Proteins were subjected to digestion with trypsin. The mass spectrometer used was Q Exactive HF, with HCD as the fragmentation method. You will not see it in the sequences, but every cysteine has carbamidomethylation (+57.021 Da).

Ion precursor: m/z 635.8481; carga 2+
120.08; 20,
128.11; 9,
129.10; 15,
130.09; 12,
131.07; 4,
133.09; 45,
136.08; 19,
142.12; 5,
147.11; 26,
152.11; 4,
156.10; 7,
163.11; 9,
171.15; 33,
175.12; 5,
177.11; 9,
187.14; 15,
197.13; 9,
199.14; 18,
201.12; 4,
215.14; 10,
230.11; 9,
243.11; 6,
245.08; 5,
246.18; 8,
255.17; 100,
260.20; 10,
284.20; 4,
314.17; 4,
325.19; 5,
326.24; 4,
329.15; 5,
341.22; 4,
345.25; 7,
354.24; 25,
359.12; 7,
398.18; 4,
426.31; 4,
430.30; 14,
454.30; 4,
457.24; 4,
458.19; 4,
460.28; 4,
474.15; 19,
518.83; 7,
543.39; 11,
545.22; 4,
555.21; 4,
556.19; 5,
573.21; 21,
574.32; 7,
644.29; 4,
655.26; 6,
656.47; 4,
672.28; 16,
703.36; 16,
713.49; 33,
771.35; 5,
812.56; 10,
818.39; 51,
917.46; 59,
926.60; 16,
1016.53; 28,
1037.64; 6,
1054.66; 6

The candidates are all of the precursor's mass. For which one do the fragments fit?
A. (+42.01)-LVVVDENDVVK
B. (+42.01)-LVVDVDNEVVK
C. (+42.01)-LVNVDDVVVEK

Choice A, (+42.01)-LVVVDENDVVK. Per candidate, the matched b and y ions number 12 for A, 9 for B and 4 for C.

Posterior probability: 85%
Peak assignments: 128.11: a1 | 129.10: y1-18 | 130.09: y1-17 | 147.11: y1 | 156.10: b1 | 171.15: int. VV-28 | 199.14: int. VV | 245.08: int. DE | 246.18: y2 | 255.17: b2 | 314.17: int. VVD | 326.24: a3 | 329.15: int. NDV | 345.25: y3 | 354.24: b3 | 359.12: int. DEN | 458.19: int. VDEN | 460.28: y4 | 474.15: int. DEND | 574.32: y5 | 703.36: y6 | 818.39: y7 | 917.46: y8 | 1016.53: y9